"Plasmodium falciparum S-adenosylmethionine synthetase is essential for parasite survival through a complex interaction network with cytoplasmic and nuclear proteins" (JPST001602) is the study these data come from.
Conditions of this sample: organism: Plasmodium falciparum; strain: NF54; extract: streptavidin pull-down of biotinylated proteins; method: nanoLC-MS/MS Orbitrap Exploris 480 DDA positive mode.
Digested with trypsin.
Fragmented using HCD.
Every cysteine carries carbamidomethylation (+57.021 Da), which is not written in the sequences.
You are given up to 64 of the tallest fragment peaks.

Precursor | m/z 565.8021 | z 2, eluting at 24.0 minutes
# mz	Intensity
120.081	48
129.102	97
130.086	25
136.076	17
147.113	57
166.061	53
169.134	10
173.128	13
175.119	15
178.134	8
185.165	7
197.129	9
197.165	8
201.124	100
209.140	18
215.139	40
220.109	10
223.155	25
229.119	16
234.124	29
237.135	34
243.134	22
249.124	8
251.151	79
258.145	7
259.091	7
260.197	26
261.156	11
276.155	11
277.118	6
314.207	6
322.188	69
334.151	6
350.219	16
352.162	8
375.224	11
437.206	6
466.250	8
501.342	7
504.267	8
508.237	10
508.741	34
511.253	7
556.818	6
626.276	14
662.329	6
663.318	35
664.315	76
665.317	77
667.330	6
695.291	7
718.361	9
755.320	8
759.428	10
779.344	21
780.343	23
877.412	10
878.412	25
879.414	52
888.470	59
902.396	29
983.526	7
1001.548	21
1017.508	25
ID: IEEEELQLK (confidence 99%)
Chemical formula: C49H83N11O19
Theoretical neutral mass: 1129.5867 Da
Intensity explained: 24%
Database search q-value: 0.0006
Order not shown by the fragments: L6-Q7
Annotated peaks: 129.102: y1-H2O; 130.086: y1-NH3; 147.113: y1; 215.139: a2; 243.134: b2; 260.197: y2; 501.342: y4; 759.428: y6; 888.470: y7; 1017.508: y8
Probable second peptide in the scan: DIFEDSYNK, charge 2, m/z 565.76; its peaks: 229.119: b2; 261.156: y2; 511.253: y4; 626.276: y5; 755.320: y6; 902.396: y7